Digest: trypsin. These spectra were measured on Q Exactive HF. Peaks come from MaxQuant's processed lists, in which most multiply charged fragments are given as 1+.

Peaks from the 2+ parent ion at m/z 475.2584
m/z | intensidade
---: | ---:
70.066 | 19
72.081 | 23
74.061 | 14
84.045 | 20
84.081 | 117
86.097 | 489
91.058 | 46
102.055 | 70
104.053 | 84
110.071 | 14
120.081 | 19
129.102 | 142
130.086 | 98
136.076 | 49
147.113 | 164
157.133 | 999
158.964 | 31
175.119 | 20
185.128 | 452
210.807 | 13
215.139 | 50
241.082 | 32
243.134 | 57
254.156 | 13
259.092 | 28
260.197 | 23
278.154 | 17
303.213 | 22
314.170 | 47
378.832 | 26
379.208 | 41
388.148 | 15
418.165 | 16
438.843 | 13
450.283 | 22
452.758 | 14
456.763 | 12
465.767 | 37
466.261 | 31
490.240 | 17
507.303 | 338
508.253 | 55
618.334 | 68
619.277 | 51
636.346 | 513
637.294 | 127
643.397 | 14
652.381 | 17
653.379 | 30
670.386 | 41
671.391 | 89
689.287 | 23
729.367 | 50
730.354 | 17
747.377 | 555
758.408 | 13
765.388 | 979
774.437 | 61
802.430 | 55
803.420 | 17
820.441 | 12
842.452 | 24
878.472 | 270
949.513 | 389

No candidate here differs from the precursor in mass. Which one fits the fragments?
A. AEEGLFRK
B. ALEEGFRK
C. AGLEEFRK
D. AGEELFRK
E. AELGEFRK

B.

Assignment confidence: 99%
Matched peaks: 84.045 imm. E-H2O | 84.081 imm. K-NH3 | 86.097 imm. L/I | 102.055 imm. E | 120.081 imm. F | 129.102 y1-H2O | 130.086 y1-NH3 | 147.113 y1 | 157.133 a2 | 185.128 b2 | 215.139 LE-CO internal | 241.082 EE-H2O internal | 243.134 LE internal | 254.156 y4²⁺ | 259.092 EE internal | 303.213 y2 | 314.170 b3 | 450.283 y3 | 490.240 EGFR internal | 507.303 y4 | 618.334 y5-H2O | 636.346 y5 | 747.377 y6-H2O | 765.388 y6 | 878.472 y7 | 949.513 p